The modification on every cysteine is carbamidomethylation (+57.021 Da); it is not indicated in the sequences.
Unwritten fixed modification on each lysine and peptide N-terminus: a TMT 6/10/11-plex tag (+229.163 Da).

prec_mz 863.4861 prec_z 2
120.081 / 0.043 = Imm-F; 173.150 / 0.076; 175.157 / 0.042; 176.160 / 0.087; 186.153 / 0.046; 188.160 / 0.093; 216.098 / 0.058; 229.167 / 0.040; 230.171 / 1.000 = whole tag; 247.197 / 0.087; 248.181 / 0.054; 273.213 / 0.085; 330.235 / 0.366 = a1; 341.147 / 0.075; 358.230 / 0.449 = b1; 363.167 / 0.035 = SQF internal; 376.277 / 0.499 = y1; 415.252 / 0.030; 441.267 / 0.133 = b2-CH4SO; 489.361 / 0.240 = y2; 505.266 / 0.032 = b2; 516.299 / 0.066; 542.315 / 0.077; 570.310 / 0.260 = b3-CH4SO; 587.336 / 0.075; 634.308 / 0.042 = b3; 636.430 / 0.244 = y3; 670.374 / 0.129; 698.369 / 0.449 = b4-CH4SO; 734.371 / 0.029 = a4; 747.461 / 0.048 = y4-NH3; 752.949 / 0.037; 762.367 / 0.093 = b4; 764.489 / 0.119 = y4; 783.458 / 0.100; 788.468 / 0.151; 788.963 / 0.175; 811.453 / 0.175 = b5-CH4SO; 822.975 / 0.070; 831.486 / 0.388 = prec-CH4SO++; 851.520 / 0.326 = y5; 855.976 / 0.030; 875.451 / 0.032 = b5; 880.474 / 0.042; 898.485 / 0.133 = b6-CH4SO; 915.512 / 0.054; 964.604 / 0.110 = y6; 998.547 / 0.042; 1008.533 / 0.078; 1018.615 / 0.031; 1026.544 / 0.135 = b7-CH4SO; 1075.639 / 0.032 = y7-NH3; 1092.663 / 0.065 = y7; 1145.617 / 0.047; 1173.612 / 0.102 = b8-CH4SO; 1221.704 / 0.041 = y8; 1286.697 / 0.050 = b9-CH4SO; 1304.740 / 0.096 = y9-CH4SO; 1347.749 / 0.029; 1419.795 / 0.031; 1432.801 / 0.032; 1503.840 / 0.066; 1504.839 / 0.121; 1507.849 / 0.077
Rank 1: QM[Oxidation]EQISQFLK (prob. 99%)
Chemical formula: C71[13C]8H130N16[15N]2O22S
Precursor mass error: +2.3 ppm
Matched intensity: 71%
Bonds covered: 9 of 9
Organism: Mus musculus
Neutral mass: 1724.958 Da

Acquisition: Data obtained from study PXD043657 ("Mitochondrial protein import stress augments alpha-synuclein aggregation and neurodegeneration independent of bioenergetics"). Sample organism: Mus musculus. Recorded for this sample: material: spinal cord, Triton X-100 insoluble fraction; extract: 0.5% Triton X-100 insoluble fraction. The proteins were cleaved with trypsin. Recorded on Orbitrap Fusion Lumos.